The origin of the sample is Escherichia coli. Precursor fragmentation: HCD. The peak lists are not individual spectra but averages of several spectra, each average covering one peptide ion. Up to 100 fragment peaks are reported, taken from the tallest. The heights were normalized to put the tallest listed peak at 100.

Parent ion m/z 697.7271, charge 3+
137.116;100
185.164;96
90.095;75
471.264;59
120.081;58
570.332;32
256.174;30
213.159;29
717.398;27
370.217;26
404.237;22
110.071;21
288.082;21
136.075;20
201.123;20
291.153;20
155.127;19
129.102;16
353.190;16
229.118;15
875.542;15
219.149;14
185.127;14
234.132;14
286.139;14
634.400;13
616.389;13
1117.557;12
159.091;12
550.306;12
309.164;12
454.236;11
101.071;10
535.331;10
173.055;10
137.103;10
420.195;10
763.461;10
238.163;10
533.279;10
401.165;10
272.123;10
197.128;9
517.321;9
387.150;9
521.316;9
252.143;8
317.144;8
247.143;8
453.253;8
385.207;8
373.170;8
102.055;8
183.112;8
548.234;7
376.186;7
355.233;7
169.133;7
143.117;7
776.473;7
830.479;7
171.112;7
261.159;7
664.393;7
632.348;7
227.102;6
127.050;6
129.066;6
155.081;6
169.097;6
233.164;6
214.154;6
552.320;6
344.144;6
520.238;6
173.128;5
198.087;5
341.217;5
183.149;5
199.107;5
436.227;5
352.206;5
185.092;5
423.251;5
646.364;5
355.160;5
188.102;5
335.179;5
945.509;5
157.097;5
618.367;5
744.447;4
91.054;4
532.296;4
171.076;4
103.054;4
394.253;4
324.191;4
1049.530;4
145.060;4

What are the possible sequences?
VLGDK(+8)IQLVGDDLFVTNTK(+8)
Conf.: 99%
Other possibilities: none

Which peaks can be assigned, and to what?
m/z 101.071: imm Q
m/z 137.116: y1-H2O
m/z 155.127: y1
m/z 185.164: a2
m/z 213.159: b2
m/z 238.163: y2-H2O
m/z 256.174: y2
m/z 261.159: b5++
m/z 272.123: internal VGD
m/z 286.139: internal LGD
m/z 288.082: internal GDD
m/z 309.164: internal GDK(+8)
m/z 317.144: internal TNT
m/z 341.217: internal QLV
m/z 344.144: internal DDL
m/z 352.206: y3-H2O
m/z 353.190: y3-NH3
m/z 355.233: internal IQL
m/z 370.217: y3
m/z 376.186: internal DLF
m/z 385.207: b4
m/z 387.150: internal VGDD
m/z 401.165: internal GDDL
m/z 453.253: y4-H2O
m/z 454.236: y4-NH3
m/z 471.264: y4
m/z 521.316: b5
m/z 552.320: y5-H2O
m/z 570.332: y5
m/z 616.389: b6-H2O
m/z 634.400: b6
m/z 717.398: y6
m/z 744.447: b7-H2O
m/z 830.479: y7
m/z 875.542: b8
m/z 945.509: y8
m/z 1117.557: y10

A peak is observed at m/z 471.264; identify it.
The peak at m/z 471.264 is y4: the last 4 residues (TNTK), charge 1+.

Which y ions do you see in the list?
y1, y2, y3, y4, y5, y6, y7, y8 and y10.

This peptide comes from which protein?
Enolase (eno, P0A6P9), residues 307 to 325.

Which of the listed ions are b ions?
b2, b4, b5, b6 and b8.